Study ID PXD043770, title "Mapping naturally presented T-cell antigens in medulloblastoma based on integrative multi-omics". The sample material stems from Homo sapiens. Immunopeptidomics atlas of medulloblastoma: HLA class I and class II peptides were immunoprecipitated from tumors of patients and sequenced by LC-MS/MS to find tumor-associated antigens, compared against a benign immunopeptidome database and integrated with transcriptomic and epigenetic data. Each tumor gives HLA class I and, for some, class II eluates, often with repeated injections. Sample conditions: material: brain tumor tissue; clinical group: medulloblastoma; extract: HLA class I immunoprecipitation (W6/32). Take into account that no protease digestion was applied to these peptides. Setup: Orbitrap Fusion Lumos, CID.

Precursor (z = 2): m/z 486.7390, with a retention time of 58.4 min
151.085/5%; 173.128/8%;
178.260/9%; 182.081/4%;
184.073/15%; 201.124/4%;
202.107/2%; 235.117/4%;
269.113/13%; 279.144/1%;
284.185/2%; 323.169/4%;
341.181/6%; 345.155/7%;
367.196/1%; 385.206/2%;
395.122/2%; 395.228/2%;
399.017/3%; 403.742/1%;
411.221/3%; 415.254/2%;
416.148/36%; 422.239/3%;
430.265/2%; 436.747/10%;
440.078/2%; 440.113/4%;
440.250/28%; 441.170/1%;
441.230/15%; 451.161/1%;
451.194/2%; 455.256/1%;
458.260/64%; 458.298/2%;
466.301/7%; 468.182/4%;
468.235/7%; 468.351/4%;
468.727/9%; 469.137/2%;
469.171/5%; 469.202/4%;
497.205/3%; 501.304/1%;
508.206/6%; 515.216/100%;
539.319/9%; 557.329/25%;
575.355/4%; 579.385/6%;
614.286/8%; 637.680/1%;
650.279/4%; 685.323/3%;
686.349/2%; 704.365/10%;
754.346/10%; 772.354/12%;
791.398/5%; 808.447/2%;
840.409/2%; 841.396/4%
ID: SISAVVM[+15.9949]SY
Estimated probability: 99%
Modifications: oxidation on M7; Formula: C42H69N9O15S; Error: +0.1 ppm; From protein: PAT complex subunit Asterix (WDR83OS, Q9Y284); Position in protein: 87-95; Residues whose order the peaks leave open: S1-I2
Interpreted peaks:
173.128,a_2
182.081,y_1
201.124,b_2
269.113,y_2
341.181,b_4-H2O
416.148,y_3
430.265,a_5
440.250,b_5-H2O
458.260,b_5
497.205,y_4-H2O
515.216,y_4
539.319,b_6-H2O
557.329,b_6
614.286,y_5
685.323,y_6
686.349,b_7-H2O
704.365,b_7
754.346,y_7-H2O
772.354,y_7
791.398,b_8